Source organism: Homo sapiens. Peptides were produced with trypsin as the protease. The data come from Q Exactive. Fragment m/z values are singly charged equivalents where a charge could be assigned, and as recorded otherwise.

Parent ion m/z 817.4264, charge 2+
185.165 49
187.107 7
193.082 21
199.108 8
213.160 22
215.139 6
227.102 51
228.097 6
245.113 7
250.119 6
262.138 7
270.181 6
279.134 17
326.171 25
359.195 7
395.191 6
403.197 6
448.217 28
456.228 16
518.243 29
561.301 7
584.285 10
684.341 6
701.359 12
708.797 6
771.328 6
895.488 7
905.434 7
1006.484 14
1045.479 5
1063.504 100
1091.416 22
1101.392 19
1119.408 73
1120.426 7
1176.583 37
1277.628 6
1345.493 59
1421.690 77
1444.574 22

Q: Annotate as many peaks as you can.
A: 262.138 is y2 +DK, 448.217 is y3 +W, 561.301 is y4 +I, 905.434 is y7 +SEQ, 1006.484 is y8 +T, 1063.504 is y9 +G, 1176.583 is y10 +L, 1277.628 is y11 +T, 1421.690 is y13 +GS, 213.160 is b2 +LV, 270.181 is b3 +G, 245.113 is y2-NH3, 1045.479 is y9-H2O, 185.165 is a2, 215.139 is int(TL), 359.195 is int(GSTL)

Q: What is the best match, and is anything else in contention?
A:
1. LVGSTLGTSEQIWDK [0.99]

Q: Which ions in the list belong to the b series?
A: b2 and b3.

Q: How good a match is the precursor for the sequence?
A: The calculated m/z is 817.4252, so the error is +1.4 ppm.